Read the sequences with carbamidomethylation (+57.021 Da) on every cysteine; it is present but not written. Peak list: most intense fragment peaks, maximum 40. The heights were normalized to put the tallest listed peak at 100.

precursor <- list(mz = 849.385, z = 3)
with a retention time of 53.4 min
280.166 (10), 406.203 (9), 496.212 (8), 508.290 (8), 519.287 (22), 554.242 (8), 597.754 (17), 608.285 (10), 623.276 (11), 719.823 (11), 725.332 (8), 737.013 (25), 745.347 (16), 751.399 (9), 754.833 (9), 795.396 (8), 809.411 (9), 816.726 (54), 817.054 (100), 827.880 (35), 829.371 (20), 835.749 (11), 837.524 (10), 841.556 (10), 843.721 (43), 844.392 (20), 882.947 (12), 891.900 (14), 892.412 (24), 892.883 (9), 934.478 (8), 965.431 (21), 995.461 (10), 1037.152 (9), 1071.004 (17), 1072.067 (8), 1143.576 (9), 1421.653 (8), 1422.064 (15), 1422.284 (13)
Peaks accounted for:
y6 608.285
y7 +H 745.347
y11²⁺ 554.242
y12²⁺ +S 597.754
y16²⁺ 827.880
y17²⁺ +Q 891.900
y18²⁺ +F 965.431
b7 892.412
b4-H3PO4 406.203
b5-H3PO4 519.287
b12-H2O 1421.653
b13-H2O²⁺ 754.833
b16-NH3²⁺ 892.883
precursor-H3PO4³⁺ 816.726
precursor-NH3³⁺ 843.721
precursor-H3PO4³⁺ M+1 817.054
Interpretation: (-17.03)-QKS(+79.97)PLFQFAEISSSTSHSDASTK 0.90
Modifications: cyclisation to pyroglutamate on the N-terminus and phosphorylation on S3
Chemical formula: C107H165N28O42P
Theoretical neutral mass: 2545.1374 Da
Matched intensity: 59%
Cleavages seen: 7 of 22
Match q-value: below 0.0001
Protein: HMG box transcription factor BBX (BBX, Q8WY36)
Location: 241-263
Organism: Homo sapiens
Measured neutral mass: 2545.133 Da
Residues the ladder does not order: Q1-L5, F8-I11, S13-S16, S18-K23

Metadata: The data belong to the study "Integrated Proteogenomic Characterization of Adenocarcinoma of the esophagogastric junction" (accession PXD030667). The sample was sourced from Homo sapiens. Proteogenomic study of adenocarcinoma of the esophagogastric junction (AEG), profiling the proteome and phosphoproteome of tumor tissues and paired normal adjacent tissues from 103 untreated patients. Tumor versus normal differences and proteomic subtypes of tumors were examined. The proteins were cleaved with trypsin. What were the spectra measured on? autoflex.